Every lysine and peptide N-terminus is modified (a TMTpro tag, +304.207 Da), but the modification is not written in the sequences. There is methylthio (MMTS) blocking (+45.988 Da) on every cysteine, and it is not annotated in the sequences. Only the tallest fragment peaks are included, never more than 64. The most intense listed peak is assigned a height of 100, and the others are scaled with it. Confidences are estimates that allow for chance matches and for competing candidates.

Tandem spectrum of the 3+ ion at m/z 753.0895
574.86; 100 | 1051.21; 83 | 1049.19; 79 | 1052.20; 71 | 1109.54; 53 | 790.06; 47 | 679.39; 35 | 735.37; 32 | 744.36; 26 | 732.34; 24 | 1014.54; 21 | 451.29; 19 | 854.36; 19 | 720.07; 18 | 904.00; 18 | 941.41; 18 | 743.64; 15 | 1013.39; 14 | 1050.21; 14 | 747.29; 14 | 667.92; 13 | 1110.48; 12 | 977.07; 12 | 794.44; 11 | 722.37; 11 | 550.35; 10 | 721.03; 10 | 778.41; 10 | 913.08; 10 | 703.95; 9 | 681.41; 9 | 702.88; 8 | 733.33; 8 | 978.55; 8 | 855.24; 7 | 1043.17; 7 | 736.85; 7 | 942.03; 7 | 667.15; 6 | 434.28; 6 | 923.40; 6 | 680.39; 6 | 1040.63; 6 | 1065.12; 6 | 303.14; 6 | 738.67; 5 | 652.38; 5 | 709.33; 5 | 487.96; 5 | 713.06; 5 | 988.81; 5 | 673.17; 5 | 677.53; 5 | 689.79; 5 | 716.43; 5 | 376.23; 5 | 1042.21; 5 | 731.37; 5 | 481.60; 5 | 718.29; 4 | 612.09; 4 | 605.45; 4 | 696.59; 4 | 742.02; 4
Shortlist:
1) AGPKADGEEDEVK | very strong, 99%
Modifications: only the fixed ones | Molecular formula: C79[13C]21H164N18[15N]6O33 | Precursor error: +2.1 ppm | Bond coverage: 8 of 12 | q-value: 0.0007 | Order not shown by the fragments: P3-D6, G7-E8
Fragment assignments:
376.23 b1
434.28 y1-NH3
451.29 y1
550.35 y2
574.86 b6^2+
667.92 b8^2+
679.39 y3
680.39 y3 M+1
732.34 b9^2+
747.29 precursor-H2O^3+
790.06 b10^2+
794.44 y4
854.36 b11^2+
904.00 b12^2+ or y11-H2O^2+
913.08 y11^2+
923.40 y5
941.41 y12^2+
1109.54 y7
1110.48 y7 M+1

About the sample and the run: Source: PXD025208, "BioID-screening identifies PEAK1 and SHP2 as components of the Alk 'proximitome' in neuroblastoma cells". Sample: Homo sapiens. Conditions of this sample: strain: neuroblastoma cell line expressing inducible ALK-BirA*; material: cells; extract: streptavidin pull-down of biotinylated proteins. Enzyme used for proteolysis: trypsin. Note that the data were acquired on Orbitrap Fusion Lumos with CID fragmentation. Fragment masses are of low resolution, good to about 0.5 m/z.